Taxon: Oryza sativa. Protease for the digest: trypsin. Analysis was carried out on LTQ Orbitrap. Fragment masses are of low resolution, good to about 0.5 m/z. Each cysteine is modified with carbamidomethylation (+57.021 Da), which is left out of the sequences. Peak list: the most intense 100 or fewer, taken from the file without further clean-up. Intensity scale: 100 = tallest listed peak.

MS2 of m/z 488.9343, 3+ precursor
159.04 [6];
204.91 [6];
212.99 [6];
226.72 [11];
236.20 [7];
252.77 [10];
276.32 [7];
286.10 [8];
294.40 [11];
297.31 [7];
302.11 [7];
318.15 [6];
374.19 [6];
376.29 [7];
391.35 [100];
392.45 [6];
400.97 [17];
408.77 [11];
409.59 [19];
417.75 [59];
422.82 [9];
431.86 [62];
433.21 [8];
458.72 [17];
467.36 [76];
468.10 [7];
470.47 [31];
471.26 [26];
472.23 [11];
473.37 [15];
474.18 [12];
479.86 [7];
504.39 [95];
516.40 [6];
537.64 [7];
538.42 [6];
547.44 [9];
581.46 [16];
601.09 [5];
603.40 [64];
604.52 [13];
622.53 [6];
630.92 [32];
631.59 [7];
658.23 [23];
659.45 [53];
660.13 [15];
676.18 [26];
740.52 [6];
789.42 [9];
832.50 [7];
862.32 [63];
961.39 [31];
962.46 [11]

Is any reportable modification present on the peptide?
No modifications to list.

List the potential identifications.
FGVKDEWVLPFK
Chance of being right: 0.99

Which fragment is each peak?
159.04 [immonium W] | 204.91 [b2] | 252.77 [y4(2+)] | 286.10 [b3-H2O] | 294.40 [y2] | 302.11 [y5(2+)] | 374.19 [y3-NH3] | 391.35 [y3] | 392.45 [y3 iso1] | 422.82 [b7-H2O(2+)] | 431.86 [b7(2+)] | 504.39 [y4] | 537.64 [b9(2+)] | 547.44 [b5] | 581.46 [y9(2+)] | 603.40 [y5] | 604.52 [y5 iso1] | 630.92 [y10(2+)] | 658.23 [b6-H2O] | 659.45 [y11(2+)] | 660.13 [b11(2+)] | 676.18 [b6] | 789.42 [y6] | 862.32 [b7] | 961.39 [b8] | 962.46 [b8 iso1]

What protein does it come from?
leucine--tRNA ligase (Os09g0378300, A3BYB3), residues 422 to 433.